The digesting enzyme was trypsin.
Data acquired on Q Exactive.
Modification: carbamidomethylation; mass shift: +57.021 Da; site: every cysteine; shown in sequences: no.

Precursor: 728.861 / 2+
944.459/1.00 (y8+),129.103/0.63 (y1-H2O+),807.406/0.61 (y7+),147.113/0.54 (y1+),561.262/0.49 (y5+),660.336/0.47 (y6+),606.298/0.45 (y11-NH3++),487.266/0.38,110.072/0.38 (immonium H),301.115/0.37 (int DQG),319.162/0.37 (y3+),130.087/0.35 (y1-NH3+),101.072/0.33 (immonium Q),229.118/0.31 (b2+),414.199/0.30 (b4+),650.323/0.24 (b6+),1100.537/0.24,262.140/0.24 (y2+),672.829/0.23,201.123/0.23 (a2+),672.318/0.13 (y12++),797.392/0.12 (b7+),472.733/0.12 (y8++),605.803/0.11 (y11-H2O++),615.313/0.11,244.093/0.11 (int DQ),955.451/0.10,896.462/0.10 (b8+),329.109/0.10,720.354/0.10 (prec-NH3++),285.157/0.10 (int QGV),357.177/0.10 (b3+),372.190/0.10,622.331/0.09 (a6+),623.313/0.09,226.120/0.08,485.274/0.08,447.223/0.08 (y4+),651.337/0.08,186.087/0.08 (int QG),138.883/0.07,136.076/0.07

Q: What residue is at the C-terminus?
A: K, that is, lysine.

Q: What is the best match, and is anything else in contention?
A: IDQGVHFVNQGDK
Reliability: 0.99

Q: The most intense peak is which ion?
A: m/z 944.459 is labelled y8+, which refers to the last 8 residues (HFVNQGDK), charge 1+.

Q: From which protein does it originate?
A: DEAD/DEAH box helicase domain protein (Pden_1743, A1B2U6), residues 285 to 297.